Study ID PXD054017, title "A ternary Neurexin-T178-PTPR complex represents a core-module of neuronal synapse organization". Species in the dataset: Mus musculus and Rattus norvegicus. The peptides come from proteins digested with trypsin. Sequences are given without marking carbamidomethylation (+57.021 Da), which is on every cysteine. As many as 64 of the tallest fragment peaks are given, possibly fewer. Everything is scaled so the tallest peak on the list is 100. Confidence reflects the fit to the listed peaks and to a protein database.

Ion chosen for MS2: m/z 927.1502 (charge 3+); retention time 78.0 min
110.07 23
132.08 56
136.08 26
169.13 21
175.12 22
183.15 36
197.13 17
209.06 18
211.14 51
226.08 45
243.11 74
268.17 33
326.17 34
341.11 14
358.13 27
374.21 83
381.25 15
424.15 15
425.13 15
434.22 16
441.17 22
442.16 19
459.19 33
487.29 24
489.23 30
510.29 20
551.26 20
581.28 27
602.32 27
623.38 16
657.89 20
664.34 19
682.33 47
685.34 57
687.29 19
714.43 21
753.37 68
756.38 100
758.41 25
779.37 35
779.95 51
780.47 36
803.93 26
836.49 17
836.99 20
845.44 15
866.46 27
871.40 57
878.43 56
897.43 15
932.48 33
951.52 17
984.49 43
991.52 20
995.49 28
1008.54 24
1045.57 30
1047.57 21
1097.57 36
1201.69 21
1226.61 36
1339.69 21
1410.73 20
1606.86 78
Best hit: NQDTLDPIYLPVALELLDAPEHFR
Conf.: 0.99
Alternative assignments: nothing close
PTMs: none
Elemental formula: C127H195N31O39
Precursor error: +2.1 ppm
Matched intensity: 52%
Backbone bonds with an ion: 15 of 23
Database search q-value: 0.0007
Neutral mass: 2778.429 Da
Matched peaks: y6 756.38; int(PIY) 374.21; y14 1606.86; b2 243.11; y7 871.40; y5 685.34; b2-NH3 226.08; y8 984.49; y9 1097.57; y10 1226.61; int(LDP) 326.17; b4 459.19; int(PVA) 268.17; int(DPIY) 489.23; b3 358.13; y14++ 803.93; imm(Y) 136.08; int(PIYL) 487.29; imm(H) 110.07; y1 175.12; b4-H2O 441.17; y11 1339.69; y12 1410.73; int(PVALE) 510.29; b4-NH3 442.16; b6 687.29; int(PVALEL) 623.38; int(LPVA) 381.25; b8 897.43; b3-NH3 341.11